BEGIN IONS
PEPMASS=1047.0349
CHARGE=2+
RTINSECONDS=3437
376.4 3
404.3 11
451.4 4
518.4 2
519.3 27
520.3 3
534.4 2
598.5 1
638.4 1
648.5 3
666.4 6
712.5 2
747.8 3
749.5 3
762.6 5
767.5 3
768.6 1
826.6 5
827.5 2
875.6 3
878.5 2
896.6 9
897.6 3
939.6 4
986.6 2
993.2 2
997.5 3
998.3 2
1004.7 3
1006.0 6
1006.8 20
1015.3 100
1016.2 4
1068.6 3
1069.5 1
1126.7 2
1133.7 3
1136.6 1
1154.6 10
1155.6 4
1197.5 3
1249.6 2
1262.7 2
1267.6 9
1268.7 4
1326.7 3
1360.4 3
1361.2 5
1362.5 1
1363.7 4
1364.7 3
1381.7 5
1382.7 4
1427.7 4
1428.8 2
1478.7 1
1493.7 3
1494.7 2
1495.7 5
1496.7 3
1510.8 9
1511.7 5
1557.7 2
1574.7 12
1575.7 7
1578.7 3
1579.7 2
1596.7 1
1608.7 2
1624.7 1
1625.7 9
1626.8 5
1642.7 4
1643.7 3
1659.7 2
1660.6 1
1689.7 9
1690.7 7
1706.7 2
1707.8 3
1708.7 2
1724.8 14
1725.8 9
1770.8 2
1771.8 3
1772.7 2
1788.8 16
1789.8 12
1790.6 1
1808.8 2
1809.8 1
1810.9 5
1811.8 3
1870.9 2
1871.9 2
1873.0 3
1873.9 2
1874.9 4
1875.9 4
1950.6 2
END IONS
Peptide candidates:
#1 (itraq8)-VDFTEEEINNM(ox)K(itraq8) - 99%
Error: -2.6 ppm
Matched intensity: 42%
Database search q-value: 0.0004
Neutral mass: 2092.055 Da
Peak labels: 519.3 [b2], 1574.7 [y10], 404.3 [b1], 1154.6 [b7], 1267.6 [b8], 896.6 [b5], 1625.7 [b11-NH3], 1689.7 [y11], 1575.7 [y10 iso1], 1690.7 [y11 iso1], 666.4 [b3], 1495.7 [b10], 1381.7 [b9], 1626.8 [b11-NH3 iso1], 826.6 [y4], 939.6 [y5], 1155.6 [b7 iso1], 1363.7 [b9-H2O], 1427.7 [y9], 1268.7 [b8 iso1], 451.4 [y1], 1382.7 [b9 iso1], 1642.7 [b11], 520.3 [b2 iso1], 1197.5 [y7], 897.6 [b5 iso1], 997.5 [a6], 749.5 [b4-H2O], 767.5 [b4], 648.5 [b3-H2O], 1068.6 [y6], 1496.7 [b10 iso1], 1326.7 [y8], 1643.7 [b11 iso1], 376.4 [a1], 712.5 [y3], 878.5 [b5-H2O], 1428.8 [y9 iso1], 827.5 [y4 iso1], 638.4 [a3], 1069.5 [y6 iso1], 768.6 [b4 iso1], 1624.7 [b11-H2O]

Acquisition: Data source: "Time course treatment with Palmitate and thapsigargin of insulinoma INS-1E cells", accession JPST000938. Biological source: Rattus rattus. The sample: material: INS-1E insulinoma cells; strain: INS-1E. Protease: trypsin. Data were collected with CID fragmentation on LTQ Orbitrap Velos. MS2 resolution: low (0.5 m/z tolerance).